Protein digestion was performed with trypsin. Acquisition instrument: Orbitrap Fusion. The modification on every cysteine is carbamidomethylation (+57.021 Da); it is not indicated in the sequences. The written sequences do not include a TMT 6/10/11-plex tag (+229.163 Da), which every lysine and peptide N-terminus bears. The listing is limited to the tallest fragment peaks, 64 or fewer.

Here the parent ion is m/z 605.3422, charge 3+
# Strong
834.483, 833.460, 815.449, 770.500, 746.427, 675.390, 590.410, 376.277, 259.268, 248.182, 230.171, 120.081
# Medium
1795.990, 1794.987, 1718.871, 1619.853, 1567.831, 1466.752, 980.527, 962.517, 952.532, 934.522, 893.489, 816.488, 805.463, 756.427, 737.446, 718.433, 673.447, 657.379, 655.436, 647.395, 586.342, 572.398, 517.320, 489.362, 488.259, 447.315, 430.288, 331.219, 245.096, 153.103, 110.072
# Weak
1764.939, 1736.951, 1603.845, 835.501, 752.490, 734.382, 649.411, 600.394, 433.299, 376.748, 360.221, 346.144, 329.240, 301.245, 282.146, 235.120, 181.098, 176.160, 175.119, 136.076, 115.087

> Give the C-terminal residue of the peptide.
That is lysine (K).

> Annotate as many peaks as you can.
120.08 is Imm-F, 230.17 is whole tag, 245.10 is PM[Oxidation] internal, 331.22 is b1, 346.14 is PM[Oxidation]T internal, 360.22 is y4-H2O++, 376.28 is y1, 430.29 is b2, 489.36 is y2, 517.32 is b3, 572.40 is y3-H2O, 586.34 is b4-H2O, 590.41 is y3, 647.40 is a5, 657.38 is b5-H2O, 673.45 is y4-CH4SO, 675.39 is b5, 718.43 is a6, 737.45 is y4, 746.43 is b6, 770.50 is y5-CH4SO, 805.46 is a7, 815.45 is b7-H2O, 816.49 is y5-H2O, 833.46 is b7, 952.53 is a8, 962.52 is b8-H2O, 980.53 is b8

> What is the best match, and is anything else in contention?
TVSSAASFPM[Oxidation]TLK
Confidence in the match: almost certain
Other possibilities: -

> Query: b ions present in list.
b1, b2, b3, b5, b6, b7 and b8.

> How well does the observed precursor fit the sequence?
Against the calculated m/z of 605.3426, the error is -0.7 ppm.

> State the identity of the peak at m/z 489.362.
Identity of m/z 489.362: y2 - the last 2 residues (LK), charge 1+.